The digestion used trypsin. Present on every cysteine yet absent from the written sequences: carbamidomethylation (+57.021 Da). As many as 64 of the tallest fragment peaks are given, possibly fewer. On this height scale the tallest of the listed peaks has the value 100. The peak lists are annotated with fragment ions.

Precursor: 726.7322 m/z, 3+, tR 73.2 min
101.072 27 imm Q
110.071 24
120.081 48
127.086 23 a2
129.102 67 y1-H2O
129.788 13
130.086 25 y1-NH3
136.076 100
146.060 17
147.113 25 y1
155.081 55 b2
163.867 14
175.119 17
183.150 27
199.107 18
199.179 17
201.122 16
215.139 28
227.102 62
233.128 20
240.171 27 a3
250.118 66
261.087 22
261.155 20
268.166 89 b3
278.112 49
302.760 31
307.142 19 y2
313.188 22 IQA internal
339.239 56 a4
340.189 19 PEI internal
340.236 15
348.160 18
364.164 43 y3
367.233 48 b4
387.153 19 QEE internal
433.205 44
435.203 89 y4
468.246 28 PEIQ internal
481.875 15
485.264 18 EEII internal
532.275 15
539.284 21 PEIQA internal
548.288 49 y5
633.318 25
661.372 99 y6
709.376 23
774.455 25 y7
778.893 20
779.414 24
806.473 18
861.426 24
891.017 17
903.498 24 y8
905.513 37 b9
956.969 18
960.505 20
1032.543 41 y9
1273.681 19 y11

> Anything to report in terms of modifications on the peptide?
No reportable modification.

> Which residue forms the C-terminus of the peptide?
Residue: lysine (K).

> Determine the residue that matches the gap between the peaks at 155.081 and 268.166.
Gap of 113.085 observed, consistent with residue mass 113.084 for leucine or isoleucine (L/I).

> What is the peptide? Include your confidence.
GPIVPEIQALQEEIIIAGCK
Match probability: 99%

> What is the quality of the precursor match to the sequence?
The m/z calculates to 726.7328, so the error is -0.8 ppm.